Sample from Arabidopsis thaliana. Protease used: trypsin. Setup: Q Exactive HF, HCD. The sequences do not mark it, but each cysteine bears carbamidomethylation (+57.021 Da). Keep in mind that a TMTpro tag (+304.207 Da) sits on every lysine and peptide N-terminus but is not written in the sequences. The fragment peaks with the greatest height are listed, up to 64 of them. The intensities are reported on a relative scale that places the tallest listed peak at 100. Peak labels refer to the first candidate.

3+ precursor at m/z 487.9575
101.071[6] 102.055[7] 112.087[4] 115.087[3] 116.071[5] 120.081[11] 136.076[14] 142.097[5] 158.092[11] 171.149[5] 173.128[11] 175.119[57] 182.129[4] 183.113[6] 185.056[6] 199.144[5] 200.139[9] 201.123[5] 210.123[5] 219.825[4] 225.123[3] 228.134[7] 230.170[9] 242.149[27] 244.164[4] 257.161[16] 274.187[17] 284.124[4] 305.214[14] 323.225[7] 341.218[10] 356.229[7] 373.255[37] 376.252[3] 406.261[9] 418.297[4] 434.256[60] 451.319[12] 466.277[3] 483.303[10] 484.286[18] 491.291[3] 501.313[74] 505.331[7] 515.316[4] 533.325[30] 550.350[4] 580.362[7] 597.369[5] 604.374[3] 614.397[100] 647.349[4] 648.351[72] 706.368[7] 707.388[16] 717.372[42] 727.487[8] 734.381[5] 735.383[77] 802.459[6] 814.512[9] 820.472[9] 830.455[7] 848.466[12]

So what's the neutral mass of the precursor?
1460.851 Da, found by subtracting 1.00728 from the m/z and multiplying the difference by 3.

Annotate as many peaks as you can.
[(101.07, "immonium Q"), (102.06, "immonium E"), (112.09, "immonium R-NH3"), (158.09, "y1-NH3"), (171.15, "internal VV-CO"), (173.13, "internal SI-CO"), (175.12, "y1"), (183.11, "internal SI-H2O"), (199.14, "internal VV"), (200.14, "internal QV-CO"), (201.12, "internal SI"), (228.13, "internal QV"), (242.15, "internal LQ"), (257.16, "y2-NH3"), (274.19, "y2"), (305.21, "intact tag"), (341.22, "internal LQV"), (356.23, "y3-NH3"), (373.26, "y3"), (406.26, "a1"), (434.26, "b1"), (483.30, "y4-H2O"), (484.29, "y4-NH3"), (501.31, "y4"), (505.33, "a2"), (515.32, "b2-H2O"), (533.33, "b2"), (597.37, "y5-NH3"), (614.40, "y5"), (648.35, "b3"), (707.39, "a4"), (717.37, "b4-H2O"), (727.49, "y6"), (735.38, "b4"), (814.51, "y7"), (820.47, "a5"), (830.46, "b5-H2O"), (848.47, "b5")]

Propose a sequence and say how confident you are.
EVDSILQVVR - confident